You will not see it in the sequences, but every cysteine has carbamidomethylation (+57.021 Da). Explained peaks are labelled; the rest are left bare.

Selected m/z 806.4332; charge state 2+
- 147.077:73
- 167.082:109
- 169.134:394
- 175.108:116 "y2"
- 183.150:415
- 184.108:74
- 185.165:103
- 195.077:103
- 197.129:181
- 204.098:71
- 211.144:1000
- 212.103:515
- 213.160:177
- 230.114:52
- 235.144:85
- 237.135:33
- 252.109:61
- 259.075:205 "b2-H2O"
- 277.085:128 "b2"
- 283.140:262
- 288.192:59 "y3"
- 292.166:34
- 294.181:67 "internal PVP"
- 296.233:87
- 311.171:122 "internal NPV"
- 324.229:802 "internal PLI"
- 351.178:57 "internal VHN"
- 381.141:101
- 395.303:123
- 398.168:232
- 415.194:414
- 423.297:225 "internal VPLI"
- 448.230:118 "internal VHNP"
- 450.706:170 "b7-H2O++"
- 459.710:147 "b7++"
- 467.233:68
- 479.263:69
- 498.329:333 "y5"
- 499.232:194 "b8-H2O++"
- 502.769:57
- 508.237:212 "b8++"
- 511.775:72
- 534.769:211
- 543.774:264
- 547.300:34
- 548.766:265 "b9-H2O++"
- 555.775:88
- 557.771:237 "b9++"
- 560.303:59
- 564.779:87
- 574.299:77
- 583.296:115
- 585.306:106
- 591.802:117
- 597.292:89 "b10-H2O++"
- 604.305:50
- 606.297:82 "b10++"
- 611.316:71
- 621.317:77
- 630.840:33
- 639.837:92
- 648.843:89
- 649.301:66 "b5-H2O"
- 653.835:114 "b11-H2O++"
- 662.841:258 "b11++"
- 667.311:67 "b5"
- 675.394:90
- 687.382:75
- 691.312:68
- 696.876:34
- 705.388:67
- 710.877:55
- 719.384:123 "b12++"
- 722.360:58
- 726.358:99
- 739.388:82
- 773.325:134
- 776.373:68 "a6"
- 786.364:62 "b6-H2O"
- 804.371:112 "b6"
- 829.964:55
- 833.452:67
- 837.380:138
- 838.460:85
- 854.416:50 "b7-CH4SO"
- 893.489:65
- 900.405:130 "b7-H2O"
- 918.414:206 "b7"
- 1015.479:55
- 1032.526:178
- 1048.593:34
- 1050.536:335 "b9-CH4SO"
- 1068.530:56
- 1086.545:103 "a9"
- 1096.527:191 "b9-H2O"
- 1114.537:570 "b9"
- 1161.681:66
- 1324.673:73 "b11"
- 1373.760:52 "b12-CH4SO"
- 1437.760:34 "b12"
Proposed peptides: {"EM(ox)YKVHNPVPLIVG": "very high, 99%"}
Monoisotopic mass: 1610.8490 Da; Precursor mass error: +1.7 ppm; Share of listed intensity explained: 44%; Bond coverage: 9 of 13; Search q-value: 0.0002; Organism: Mus musculus; Measured neutral mass: 1610.852 Da; Residues whose order the peaks leave open: E1-M2, Y3-V5, V13-G14

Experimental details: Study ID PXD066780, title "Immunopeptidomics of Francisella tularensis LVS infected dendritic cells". The samples were not digested with a protease. Acquired on Q Exactive.